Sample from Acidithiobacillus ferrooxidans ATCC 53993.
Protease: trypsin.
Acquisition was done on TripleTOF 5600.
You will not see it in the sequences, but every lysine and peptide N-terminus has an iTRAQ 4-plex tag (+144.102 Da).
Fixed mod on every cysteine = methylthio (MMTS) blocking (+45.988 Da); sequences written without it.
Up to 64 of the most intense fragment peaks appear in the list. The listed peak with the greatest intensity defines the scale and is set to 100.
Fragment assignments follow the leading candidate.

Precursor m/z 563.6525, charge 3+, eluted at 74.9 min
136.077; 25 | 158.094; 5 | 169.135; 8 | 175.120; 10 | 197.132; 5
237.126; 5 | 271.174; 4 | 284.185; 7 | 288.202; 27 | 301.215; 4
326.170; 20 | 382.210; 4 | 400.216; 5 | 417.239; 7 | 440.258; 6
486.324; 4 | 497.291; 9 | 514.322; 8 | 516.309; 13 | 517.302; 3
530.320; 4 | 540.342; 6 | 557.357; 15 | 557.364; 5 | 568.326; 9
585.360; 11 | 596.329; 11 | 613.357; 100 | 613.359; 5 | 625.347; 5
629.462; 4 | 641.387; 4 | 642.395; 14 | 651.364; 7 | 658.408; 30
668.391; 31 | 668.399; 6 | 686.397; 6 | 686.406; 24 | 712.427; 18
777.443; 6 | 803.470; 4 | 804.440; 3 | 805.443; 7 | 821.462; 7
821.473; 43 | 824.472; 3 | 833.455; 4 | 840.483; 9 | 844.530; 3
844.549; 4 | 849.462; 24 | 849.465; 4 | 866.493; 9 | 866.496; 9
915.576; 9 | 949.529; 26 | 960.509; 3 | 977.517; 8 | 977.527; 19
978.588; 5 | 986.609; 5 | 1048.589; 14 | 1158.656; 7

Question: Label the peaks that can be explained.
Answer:
immonium Y	136.077
y1-NH3	158.094
y1	175.120
y2-NH3	271.174
y2	288.202
b1	301.215
internal PVE	326.170
y3-NH3	400.216
y3	417.239
a4	486.324
b4-NH3	497.291
b4	514.322
y4	516.309
a5	557.364
b5-NH3	568.326
b5	585.360
y5-NH3	596.329
y5	613.359
a6	658.408
b6-H2O	668.399
b6	686.406
y6	712.427
a7	821.473
y7	840.483
b7	849.465
a8	949.529
b8-NH3	960.509
b8	977.527

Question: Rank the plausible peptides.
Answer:
1. RVGGATYQVPVEIR (99%)

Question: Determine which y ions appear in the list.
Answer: y1, y2, y3, y4, y5, y6 and y7.